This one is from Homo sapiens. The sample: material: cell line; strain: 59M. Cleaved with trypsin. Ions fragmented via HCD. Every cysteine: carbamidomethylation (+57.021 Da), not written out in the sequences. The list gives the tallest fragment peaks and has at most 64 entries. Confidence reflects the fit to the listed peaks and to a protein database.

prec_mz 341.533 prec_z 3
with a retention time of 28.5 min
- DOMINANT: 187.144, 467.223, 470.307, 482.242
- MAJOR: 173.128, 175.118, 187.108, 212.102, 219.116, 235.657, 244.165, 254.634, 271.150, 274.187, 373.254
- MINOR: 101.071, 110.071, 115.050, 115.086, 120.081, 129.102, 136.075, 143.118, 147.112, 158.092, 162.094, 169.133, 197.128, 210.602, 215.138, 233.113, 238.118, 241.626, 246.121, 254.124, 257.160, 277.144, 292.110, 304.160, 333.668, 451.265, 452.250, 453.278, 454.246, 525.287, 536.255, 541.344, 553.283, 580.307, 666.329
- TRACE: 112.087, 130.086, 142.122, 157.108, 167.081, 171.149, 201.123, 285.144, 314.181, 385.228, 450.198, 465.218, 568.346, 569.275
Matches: {"RNPNAPVVR": 0.99}
Chemical formula: C43H75N17O12
Bonds covered: 6 of 8
Species: Homo sapiens
Precursor neutral mass: 1021.577 Da
Stretches of unproven order: R1-N2, P3-N4
What each peak is:
  175.118 y1
  274.187 y2
  373.254 y3
  470.307 y4
  235.657 y4^2
  541.344 y5
  271.150 b2
  482.242 b4
  241.626 b4^2
  553.283 b5
  277.144 b5^2
  157.108 y1-H2O
  158.092 y1-NH3
  257.160 y2-NH3
  453.278 y4-NH3
  254.124 b2-NH3
  465.218 b4-NH3
  233.113 b4-NH3^2
  536.255 b5-NH3
  525.287 a5
  169.133 internal-PV-CO
  197.128 internal-PV
  212.102 internal-NP
  112.087 Imm-R-NH3